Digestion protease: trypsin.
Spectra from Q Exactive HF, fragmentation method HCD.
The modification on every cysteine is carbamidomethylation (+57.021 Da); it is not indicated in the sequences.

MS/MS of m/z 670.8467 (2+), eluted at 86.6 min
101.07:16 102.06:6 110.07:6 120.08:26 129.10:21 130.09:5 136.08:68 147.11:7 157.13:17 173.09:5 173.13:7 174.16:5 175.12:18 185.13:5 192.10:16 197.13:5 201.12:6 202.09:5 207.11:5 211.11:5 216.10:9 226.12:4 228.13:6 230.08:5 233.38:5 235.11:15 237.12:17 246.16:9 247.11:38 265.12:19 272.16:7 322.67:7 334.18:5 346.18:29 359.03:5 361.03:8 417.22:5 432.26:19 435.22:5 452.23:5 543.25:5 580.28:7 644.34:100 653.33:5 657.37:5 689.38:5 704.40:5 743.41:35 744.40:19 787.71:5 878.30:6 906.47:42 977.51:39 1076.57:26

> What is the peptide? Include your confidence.
YTVAYVPDVTGR (confidence 0.99)

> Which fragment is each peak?
136.08 Y immonium | 173.13 int TV-28 | 175.12 y1 | 197.13 int VP | 201.12 int TV | 207.11 int AY-28 | 235.11 int AY | 237.12 a2 | 247.11 b2-18 | 265.12 b2 | 272.16 int TVA | 322.67 y6(2+) | 346.18 b3-18 | 417.22 b4-18 | 432.26 y4 | 435.22 b4 | 580.28 b5-18 | 644.34 y6 | 743.41 y7 | 906.47 y8 | 977.51 y9 | 1076.57 y10

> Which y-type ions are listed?
y1, y4, y6, y7, y8, y9 and y10.